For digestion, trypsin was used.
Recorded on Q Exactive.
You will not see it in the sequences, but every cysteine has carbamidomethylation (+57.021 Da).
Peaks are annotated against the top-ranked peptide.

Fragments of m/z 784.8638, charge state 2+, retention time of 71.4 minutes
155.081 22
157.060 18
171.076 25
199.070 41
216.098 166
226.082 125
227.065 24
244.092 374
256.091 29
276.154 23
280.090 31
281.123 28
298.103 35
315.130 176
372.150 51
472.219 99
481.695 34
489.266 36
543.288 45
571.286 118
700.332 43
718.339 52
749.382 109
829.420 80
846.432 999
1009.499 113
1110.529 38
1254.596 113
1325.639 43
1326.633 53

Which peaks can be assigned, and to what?
276.15: y2, 489.27: y4, 749.38: y6, 846.43: y7, 1009.50: y8, 1254.60: y11, 1325.64: y12, 244.09: b2, 315.13: b3, 372.15: b4, 226.08: b2-18, 227.07: b2-17, 298.10: b3-17, 216.10: a2, 472.22: internal PPYN, 571.29: internal PPYNV, 700.33: internal PPYNVE, 1326.63: y12 M+1

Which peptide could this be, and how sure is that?
NEAGSTYPPYNVEK
Confidence: 99%